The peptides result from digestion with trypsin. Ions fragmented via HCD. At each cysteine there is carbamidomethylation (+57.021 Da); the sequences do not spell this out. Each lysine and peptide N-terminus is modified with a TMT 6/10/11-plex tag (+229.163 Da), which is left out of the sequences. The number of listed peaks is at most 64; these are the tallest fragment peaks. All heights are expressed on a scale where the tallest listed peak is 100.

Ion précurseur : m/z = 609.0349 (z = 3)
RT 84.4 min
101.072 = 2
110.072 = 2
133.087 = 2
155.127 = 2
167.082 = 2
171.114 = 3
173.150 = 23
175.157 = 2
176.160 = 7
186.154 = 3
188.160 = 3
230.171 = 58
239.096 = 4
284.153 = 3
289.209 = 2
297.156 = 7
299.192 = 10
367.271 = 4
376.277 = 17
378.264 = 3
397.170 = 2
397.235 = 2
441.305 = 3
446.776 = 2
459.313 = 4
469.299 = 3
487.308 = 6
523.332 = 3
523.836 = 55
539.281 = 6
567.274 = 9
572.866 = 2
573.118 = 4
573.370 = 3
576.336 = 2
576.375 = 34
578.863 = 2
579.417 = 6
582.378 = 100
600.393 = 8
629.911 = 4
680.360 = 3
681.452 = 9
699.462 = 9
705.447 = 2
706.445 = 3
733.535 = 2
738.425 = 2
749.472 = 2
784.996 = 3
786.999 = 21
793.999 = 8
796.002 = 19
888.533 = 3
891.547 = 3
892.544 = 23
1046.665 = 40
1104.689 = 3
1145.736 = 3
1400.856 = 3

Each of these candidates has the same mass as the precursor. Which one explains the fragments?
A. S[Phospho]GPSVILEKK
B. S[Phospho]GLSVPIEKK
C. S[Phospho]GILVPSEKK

Candidate C: S[Phospho]GILVPSEKK.

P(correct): 99%
Annotated peaks:
171.114	GI internal
230.171	intact tag
367.271	y2^2
376.277	y1
397.170	b1
459.313	EK-CO internal
469.299	b3-H3PO4
487.308	EK internal
523.836	y5^2
539.281	a3
567.274	b3
573.370	y6^2
576.375	precursor-H3PO4^3
582.378	b4-H3PO4
629.911	y7^2
680.360	b4
681.452	b5-H3PO4
706.445	y9-NH3^2
733.535	y2
1046.665	y5
1145.736	y6